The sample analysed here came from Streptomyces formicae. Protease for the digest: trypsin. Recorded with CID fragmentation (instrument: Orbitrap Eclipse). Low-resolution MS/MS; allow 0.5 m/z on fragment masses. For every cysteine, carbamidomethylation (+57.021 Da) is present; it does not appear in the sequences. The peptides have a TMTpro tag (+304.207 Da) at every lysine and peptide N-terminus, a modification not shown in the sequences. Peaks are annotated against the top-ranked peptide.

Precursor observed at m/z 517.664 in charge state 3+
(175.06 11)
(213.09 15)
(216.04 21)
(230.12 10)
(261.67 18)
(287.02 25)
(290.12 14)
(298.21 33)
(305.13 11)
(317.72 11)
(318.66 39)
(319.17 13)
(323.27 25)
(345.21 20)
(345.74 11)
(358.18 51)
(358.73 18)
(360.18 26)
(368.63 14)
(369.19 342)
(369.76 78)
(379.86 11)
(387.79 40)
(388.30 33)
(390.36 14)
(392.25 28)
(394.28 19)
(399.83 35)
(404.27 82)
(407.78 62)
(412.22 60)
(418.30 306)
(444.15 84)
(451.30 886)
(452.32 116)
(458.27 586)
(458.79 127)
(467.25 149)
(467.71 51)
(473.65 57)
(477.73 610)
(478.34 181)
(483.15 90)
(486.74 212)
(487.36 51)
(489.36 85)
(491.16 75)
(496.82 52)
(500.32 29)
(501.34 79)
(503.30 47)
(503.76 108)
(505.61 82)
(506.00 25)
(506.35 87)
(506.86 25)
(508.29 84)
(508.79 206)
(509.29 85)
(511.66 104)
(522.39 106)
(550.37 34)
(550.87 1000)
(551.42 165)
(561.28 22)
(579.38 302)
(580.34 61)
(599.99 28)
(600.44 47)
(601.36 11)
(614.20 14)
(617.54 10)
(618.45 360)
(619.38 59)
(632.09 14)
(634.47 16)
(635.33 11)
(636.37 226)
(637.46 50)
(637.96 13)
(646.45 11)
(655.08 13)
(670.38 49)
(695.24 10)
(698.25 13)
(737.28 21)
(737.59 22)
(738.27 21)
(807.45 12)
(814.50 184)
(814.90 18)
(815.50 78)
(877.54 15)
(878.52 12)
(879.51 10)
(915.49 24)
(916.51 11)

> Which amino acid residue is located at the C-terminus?
Residue: lysine (K).

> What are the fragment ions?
{"y4^2": 318.66, "y5^2": 369.19, "b5^2": 407.78, "b1": 418.30, "y1": 451.30, "y1 M+1": 452.32, "b6^2": 458.27, "y7^2": 467.25, "b7-18^2": 477.73, "b7^2": 486.74, "b2-18": 501.34, "b8-18^2": 506.35, "y8-17^2 or y8-18^2": 508.29, "parent-18^3": 511.66, "y2": 522.39, "b9^2": 550.87, "y3": 579.38, "y3 M+1": 580.34, "b3-18": 600.44, "b3-18 M+1": 601.36, "b3": 618.45, "y4": 636.37, "y4 M+1": 637.46, "y5": 737.59, "b5": 814.50}

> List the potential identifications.
LTVPVTGGAK
Match confidence: 99%
Other contenders: -

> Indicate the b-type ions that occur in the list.
b1, b3, b5, b6, b7 and b9.

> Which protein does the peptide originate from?
ATP-binding cassette domain-containing protein (J4032_05115, A0ABY3WH08), residues 265 to 274 (shared; other genes: 1).